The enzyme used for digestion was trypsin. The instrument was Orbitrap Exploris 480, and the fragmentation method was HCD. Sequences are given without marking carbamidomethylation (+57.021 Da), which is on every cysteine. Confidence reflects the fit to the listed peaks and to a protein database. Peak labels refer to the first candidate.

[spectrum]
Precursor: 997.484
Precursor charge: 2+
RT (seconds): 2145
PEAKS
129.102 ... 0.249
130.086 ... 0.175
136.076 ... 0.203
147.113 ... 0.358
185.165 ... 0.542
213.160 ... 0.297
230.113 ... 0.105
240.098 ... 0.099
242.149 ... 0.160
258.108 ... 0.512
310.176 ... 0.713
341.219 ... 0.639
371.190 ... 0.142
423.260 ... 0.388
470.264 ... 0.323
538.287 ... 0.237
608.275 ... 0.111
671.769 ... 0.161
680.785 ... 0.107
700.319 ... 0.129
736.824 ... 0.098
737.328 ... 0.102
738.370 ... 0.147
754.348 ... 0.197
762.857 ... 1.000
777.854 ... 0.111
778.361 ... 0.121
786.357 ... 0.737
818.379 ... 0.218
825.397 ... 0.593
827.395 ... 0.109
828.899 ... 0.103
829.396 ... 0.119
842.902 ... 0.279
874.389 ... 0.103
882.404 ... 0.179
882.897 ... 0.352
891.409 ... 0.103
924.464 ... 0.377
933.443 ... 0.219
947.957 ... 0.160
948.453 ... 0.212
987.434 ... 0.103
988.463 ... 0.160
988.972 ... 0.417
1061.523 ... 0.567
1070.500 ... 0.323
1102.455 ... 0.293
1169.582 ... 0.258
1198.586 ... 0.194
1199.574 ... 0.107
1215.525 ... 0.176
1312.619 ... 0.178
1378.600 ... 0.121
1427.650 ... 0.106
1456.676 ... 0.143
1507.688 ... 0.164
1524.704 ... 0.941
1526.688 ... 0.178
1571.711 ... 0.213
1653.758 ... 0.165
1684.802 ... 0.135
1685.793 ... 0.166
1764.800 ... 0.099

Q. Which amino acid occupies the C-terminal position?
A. Residue: lysine (K).

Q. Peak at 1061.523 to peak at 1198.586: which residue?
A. The distance between the peaks is 137.063, which fits the residue mass of histidine (H), 137.059.

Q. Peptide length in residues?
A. 17 residues in total.

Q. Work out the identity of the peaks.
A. 147.113 y1 +K | 310.176 y2 +Y | 423.260 y3 +L | 538.287 y4 +D | 738.370 y6 +AE | 825.397 y7 +S | 924.464 y8 +V | 1061.523 y9 +H | 1198.586 y10 +H | 1312.619 y11 +N | 1427.650 y12 +D | 1524.704 y13 +P | 762.857 y13++ | 1653.758 y14 +E | 891.409 y15++ +Q | 947.957 y16++ +L | 213.160 b2 +VL | 341.219 b3 +Q | 470.264 b4 +E | 933.443 b8 | 1070.500 b9 +H | 1169.582 b10 +V | 1456.676 b13 +SAE | 1571.711 b14 +D | 786.357 b14++ | 1684.802 b15 +L | 842.902 b15++ | 129.102 y1-H2O | 130.086 y1-NH3 | 1507.688 y13-NH3 | 754.348 y13-NH3++ | 818.379 y14-H2O++ | 1764.800 y15-NH3 | 882.404 y15-H2O++ | 882.897 y15-NH3++ | 777.854 b14-NH3++ | 185.165 a2 | 988.972 precursor-NH3++ | 230.113 internal QE-CO | 240.098 internal QE-H2O | 242.149 internal LQ | 258.108 internal QE | 371.190 internal LQE | 700.319 internal PDNHHV | 136.076 Y immonium | 778.361 b14-NH3++ M+1 | 948.453 y16++ M+1 | 1685.793 b15 M+1

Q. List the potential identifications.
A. VLQEPDNHHVSAEDLYK (secure)

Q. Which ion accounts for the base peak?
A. m/z 762.857 is due to y13++, that is, the last 13 residues (PDNHHVSAEDLYK), charge 2+.

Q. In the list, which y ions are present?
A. y1, y2, y3, y4, y6, y7, y8, y9, y10, y11, y12, y13, y14, y15 and y16.

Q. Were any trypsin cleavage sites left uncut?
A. No site was missed.

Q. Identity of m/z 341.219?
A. The m/z 341.219 peak is b3, meaning the first 3 residues (VLQ), charge 1+.